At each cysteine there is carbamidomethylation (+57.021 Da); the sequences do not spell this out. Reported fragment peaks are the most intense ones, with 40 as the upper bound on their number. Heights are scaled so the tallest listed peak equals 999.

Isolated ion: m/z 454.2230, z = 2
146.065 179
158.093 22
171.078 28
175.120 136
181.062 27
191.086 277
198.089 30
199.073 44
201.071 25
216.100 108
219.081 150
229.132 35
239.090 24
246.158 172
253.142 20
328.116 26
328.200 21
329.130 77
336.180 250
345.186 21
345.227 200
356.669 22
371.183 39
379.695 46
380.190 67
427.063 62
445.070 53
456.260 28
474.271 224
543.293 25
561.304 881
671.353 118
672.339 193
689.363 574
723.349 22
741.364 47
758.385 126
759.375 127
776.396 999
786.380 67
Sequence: MSQSEVAR (confidence 0.99)
PTMs: none
Elemental formula: C35H62N12O14S
Explained intensity: 88%
Organism: Homo sapiens
Precursor neutral mass: 906.431 Da
Order not fixed by the main ion series: none
Peak assignments:
y7 776.396
y5 561.304
y6 689.363
a2 191.086
y6-H2O²⁺ 336.180
y4 474.271
y3 345.227
y6-NH3 672.339
y2 246.158
b2 219.081
y1 175.120
y7-NH3 759.375
y7-H2O 758.385
y6-H2O 671.353
internal-SQ 216.100
b3-H2O 329.130
y7-NH3²⁺ 380.190
y7-H2O²⁺ 379.695
y2-NH3 229.132
internal-SQ-H2O 198.089
y4-H2O 456.260
y5-H2O 543.293
b2-H2O 201.071
y1-NH3 158.093
y6²⁺ 345.186
y3-NH3 328.200

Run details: The material is from Homo sapiens. The digestion used trypsin. The fragmentation method was HCD.